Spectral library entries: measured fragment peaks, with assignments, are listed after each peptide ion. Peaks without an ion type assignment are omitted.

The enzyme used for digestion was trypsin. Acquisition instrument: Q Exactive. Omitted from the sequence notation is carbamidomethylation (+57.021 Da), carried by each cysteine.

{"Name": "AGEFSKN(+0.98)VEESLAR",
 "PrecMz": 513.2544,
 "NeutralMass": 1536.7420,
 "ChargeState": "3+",
 "mz": [159.076, 175.119, 187.071, 201.123, 216.133, 246.156, 258.108, 313.150, 331.159, 359.239, 430.229, 446.271, 478.229, 523.775, 557.304, 558.291, 567.292, 575.312, 640.827, 686.347, 696.341, 704.357, 733.858, 735.326, 803.425, 834.400, 900.441, 918.451, 1046.547, 1133.578],
 "ab": [32, 100, 32, 57, 22, 34, 19, 5, 7, 20, 4, 60, 8, 16, 12, 8, 19, 59, 20, 11, 10, 51, 11, 16, 32, 9, 9, 83, 17, 14],
 "ion": ["GE-CO internal", "y1", "GE internal", "SL internal", "SK internal", "y2", "b3", "SKN(+0.98)-H2O internal", "SKN(+0.98) internal", "y3", "SKN(+0.98)V internal", "y4", "FSKN(+0.98) internal", "y9^2", "y5-H2O", "y5-NH3", "y10^2", "y5", "y11^2", "y6-H2O", "y12-H2O^2", "y6", "y13^2", "b7", "y7", "b8", "y8-H2O", "y8", "y9", "y10"]}
Confidence: high, 99%

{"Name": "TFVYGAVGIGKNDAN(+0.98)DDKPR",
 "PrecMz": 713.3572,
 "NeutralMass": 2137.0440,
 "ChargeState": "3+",
 "mz": [136.076, 143.118, 171.113, 175.119, 186.123, 221.128, 249.123, 272.172, 292.128, 320.159, 348.191, 391.197, 400.266, 515.293, 615.788, 630.320, 700.840, 750.376, 750.876, 805.896, 814.405, 816.391, 887.425, 895.935, 931.416, 945.472, 945.971, 1045.453, 1173.548, 1174.553, 1213.545, 1230.567, 1400.669],
 "ab": [31, 12, 11, 46, 13, 100, 73, 14, 9, 6, 14, 4, 29, 15, 4, 11, 16, 9, 9, 7, 24, 9, 6, 24, 3, 17, 31, 23, 3, 3, 4, 26, 9],
 "ion": ["imm. Y", "AV-CO internal", "AV internal", "y1", "GK internal", "a2", "b2", "y2", "YGA internal", "VYG internal", "b3", "VYGA internal", "y3", "y4", "y11^2", "y5", "y13^2", "y14^2", "y14^2 iso1", "y16-NH3^2", "y16^2", "y7", "y17-NH3^2", "y17^2", "y8", "y18^2", "y18^2 iso1", "y9", "y10", "y10 iso1", "y11-NH3", "y11", "y13"]}
Confidence: fairly high, 85%
Alternatives: TFVYGAVGIGKN(+0.98)DANDDKPR (very low, 15%)

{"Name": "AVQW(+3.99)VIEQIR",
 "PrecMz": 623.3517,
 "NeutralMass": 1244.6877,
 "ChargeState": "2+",
 "mz": [143.118, 159.091, 171.113, 175.119, 215.139, 228.134, 243.134, 288.202, 299.171, 319.140, 371.192, 416.261, 418.207, 489.244, 529.293, 545.304, 658.388, 757.456, 930.503, 947.531, 1057.575, 1058.561, 1075.590],
 "ab": [56, 17, 26, 55, 14, 10, 9, 11, 17, 18, 5, 16, 10, 7, 29, 32, 100, 62, 18, 74, 3, 16, 26],
 "ion": ["a2", "imm. W", "b2", "y1", "IE-CO internal", "VQ internal", "IE internal", "y2", "b3", "QW(+3.99) internal", "IEQ internal", "y3", "VQW(+3.99) internal", "b4", "y8-H2O^2", "y4", "y5", "y6", "y7-NH3", "y7", "y8-H2O", "y8-NH3", "y8"]}
Confidence: fairly high, 90%

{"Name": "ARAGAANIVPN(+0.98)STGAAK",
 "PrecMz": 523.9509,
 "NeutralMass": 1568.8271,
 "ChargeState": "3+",
 "mz": [130.086, 147.112, 185.092, 201.123, 213.086, 218.150, 346.208, 373.687, 427.241, 447.254, 498.279, 529.224, 534.287, 584.327, 612.320, 649.312, 697.409, 725.403, 728.358, 746.366, 796.474, 824.473, 845.439],
 "ab": [17, 24, 10, 18, 11, 9, 4, 23, 3, 4, 5, 9, 22, 5, 92, 13, 38, 59, 4, 100, 10, 11, 5],
 "ion": ["y1-NH3", "y1", "PN(+0.98)-CO internal", "y2-NH3", "PN(+0.98) internal", "y2", "y4", "y8^2", "b5", "y5", "b6", "PN(+0.98)STGA internal", "y6", "a7", "b7", "y7", "a8", "b8", "y8-H2O", "y8", "a9", "b9", "y9"]}
Confidence: high, 99%

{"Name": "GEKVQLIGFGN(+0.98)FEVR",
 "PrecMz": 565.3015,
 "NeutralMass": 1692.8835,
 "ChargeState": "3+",
 "mz": [175.119, 274.187, 315.166, 396.224, 403.229, 414.234, 542.293, 550.298, 638.348, 655.376, 665.323, 722.345, 825.482, 869.414, 926.436],
 "ab": [80, 57, 8, 8, 18, 10, 27, 96, 6, 48, 29, 96, 16, 19, 100],
 "ion": ["y1", "y2", "b3", "b4-H2O", "y3", "b4", "b5", "y4", "b6-NH3", "b6", "y5", "y6", "b8", "y7", "y8"]}
Confidence: high, 99%